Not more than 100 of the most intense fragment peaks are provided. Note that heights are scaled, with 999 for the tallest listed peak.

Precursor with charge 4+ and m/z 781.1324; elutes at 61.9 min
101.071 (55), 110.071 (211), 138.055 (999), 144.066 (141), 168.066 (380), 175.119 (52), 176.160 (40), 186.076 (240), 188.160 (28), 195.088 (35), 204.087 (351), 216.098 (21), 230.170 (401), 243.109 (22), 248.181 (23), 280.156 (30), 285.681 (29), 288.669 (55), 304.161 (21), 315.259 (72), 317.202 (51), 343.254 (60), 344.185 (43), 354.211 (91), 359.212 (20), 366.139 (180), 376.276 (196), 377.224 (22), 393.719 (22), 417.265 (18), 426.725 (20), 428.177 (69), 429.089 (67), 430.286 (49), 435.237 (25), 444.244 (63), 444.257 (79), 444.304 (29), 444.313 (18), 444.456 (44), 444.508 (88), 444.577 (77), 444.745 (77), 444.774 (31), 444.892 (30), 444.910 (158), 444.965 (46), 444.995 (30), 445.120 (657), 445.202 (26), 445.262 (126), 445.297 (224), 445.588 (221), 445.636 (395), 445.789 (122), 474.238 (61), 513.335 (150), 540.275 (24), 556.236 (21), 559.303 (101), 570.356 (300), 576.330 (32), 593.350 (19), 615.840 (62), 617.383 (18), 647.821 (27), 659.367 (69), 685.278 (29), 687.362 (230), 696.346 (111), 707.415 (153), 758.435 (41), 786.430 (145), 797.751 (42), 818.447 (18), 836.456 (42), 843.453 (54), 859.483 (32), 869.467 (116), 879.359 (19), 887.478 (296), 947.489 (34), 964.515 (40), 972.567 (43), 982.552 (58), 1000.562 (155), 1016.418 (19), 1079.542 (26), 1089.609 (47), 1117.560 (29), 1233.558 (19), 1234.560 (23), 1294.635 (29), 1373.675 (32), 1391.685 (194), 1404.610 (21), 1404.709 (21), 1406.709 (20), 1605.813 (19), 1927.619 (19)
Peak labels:
101.071	Imm-Q
110.071	Imm-H
138.055	HexNAc fragment oxonium
144.066	HexNAc fragment oxonium
168.066	HexNAc-2H2O oxonium
186.076	HexNAc-H2O oxonium
195.088	int(HG)
204.087	HexNAc oxonium
216.098	int(SQ)
230.170	intact tag
243.109	int(QN)
285.681	y3(2+)
317.202	b1
354.211	y4(2+)
366.139	HexHexNAc oxonium
376.276	y1
417.265	a2
428.177	int(PSQD)
445.262	b2
513.335	y2
540.275	y7(2+)
556.236	int(PSQDQ)
559.303	b3
570.356	y3
647.821	y9(2+)
659.367	a4
685.278	int(PSQDQE)
687.362	b4
696.346	y10(2+)
707.415	y4
758.435	a5
786.430	b5
797.751	Y0(3+)
818.447	y5-18
836.456	y5
859.483	a6
869.467	b6-18
887.478	b6
947.489	y6-17
964.515	y6
972.567	a7
982.552	b7-18
1000.562	b7
1079.542	y7
1294.635	y9
1373.675	y10-18
1391.685	y10
1605.813	y12
First choice: [+229.1629]-SQNQVTIPSQDQEHGHK[+229.1629], carrying O-linked sugar of composition HexNAc2Hex2 (+730.264 Da) at an undetermined site (0.90)
Observed mass: 3120.500 Da

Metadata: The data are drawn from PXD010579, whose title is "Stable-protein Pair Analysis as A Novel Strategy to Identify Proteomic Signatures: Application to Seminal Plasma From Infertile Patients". The sample derives from Homo sapiens. Recorded for this sample: material: seminal plasma. Protein cleavage by trypsin. MS2 spectra: HCD, acquired on LTQ Orbitrap Velos.